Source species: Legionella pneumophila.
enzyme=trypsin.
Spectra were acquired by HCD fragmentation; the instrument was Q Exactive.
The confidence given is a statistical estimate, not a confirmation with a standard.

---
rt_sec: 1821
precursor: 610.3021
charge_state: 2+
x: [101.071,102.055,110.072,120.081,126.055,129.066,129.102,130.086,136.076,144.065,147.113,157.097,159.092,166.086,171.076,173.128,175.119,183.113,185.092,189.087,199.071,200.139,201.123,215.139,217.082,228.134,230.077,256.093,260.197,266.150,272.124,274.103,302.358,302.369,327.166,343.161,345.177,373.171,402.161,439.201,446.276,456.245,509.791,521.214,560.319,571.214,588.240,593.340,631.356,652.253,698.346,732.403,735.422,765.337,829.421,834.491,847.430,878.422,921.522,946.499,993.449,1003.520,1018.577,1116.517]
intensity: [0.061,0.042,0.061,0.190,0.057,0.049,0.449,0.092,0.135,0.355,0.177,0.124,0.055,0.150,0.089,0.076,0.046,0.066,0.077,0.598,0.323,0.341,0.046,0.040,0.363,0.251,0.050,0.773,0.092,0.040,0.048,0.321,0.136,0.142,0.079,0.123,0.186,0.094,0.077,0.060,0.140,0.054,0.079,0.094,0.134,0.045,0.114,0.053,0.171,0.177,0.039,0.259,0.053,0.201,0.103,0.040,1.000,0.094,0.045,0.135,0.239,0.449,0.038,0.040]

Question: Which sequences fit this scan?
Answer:
- DTGVDTANWLK, 99%

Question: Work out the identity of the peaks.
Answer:
mz,ion
129.102,y1-H2O
130.086,y1-NH3
147.113,y1
157.097,GV internal
159.092,W immonium
189.087,a2
199.071,b2-H2O
217.082,b2
256.093,b3-H2O
260.197,y2
272.124,GVD internal
274.103,b3
345.177,a4
373.171,b4
402.161,DTAN internal
446.276,y3
560.319,y4
631.356,y5
732.403,y6
829.421,y7-H2O
847.430,y7
946.499,y8
1003.520,y9
Probable co-eluting peptide: NLDIIMGC[Carbamidomethyl]ER, charge 2, m/z 610.79; its peaks: y1 175.119, b2 228.134, b3 343.161, b4 456.245, y4 521.214, y5 652.253, y6 765.337, y7 878.422, y8 993.449